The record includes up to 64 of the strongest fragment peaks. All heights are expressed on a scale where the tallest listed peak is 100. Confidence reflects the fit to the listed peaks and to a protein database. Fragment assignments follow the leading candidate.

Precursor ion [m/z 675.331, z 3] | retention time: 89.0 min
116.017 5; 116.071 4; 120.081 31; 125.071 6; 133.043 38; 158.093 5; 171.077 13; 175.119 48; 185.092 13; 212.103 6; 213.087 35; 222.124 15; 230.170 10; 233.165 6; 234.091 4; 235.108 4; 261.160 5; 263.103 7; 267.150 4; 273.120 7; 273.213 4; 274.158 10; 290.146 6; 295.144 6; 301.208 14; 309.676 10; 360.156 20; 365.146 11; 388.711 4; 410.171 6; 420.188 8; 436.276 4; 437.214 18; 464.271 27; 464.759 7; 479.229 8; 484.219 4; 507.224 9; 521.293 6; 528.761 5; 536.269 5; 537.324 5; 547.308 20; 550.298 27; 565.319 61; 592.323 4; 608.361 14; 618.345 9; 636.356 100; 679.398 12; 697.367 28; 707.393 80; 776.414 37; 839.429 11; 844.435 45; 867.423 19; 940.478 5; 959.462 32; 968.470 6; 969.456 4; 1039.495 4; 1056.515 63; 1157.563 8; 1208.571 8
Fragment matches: y1 at 175.119 | y2 at 290.146 | y3 at 437.214 | y4 at 550.298 | y5 at 697.367 | y6 at 844.435 | y7 at 959.462 | y8 at 1056.515 | y8^2 at 528.761 | y9 at 1157.563 | b1 at 301.208 | b2 at 464.271 | b3 at 565.319 | b4 at 636.356 | b5 at 707.393 | b6 at 867.423 | b7 at 968.470 | y1-NH3 at 158.093 | y2-NH3 at 273.120 | y3-NH3 at 420.188 | y8-NH3 at 1039.495 | b3-H2O at 547.308 | b4-H2O at 618.345 | a1 at 273.213 | a2 at 436.276 | a3 at 537.324 | a4 at 608.361 | a5 at 679.398 | a6 at 839.429 | a7 at 940.478 | internal PD-CO at 185.092 | internal PD at 213.087 | internal FL-CO at 233.165 | internal DF-CO at 235.108 | internal FL at 261.160 | internal DF at 263.103 | internal FF-CO at 267.150 | internal FF at 295.144 | internal PDF at 360.156 | internal DFF at 410.171 | internal PDFF at 507.224 | Imm-F at 120.081 | Imm-C(cam) at 133.043 | tag ion at 230.170
Ranking:
* (+229.16)-AYTAAC(+57.02)TPDFFLFDR	99%
PTMs: a TMT 6/10/11-plex tag on the N-terminus and carbamidomethylation on C6
Calculated mass: 2022.9712 Da
Intensity explained: 84%
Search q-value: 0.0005
Neutral mass: 2022.971 Da
Residues the ladder does not order: none

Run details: Taxonomy: Synechococcus elongatus PCC 7942 = FACHB-805. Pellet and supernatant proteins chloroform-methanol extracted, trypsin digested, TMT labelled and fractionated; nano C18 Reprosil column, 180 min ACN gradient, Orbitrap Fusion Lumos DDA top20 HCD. The sample: strain: PCC 7942; time: dawn; extract: insoluble pellet fraction. The proteins were cleaved with trypsin. The instrument in this experiment was Orbitrap Fusion Lumos; ions were fragmented by HCD.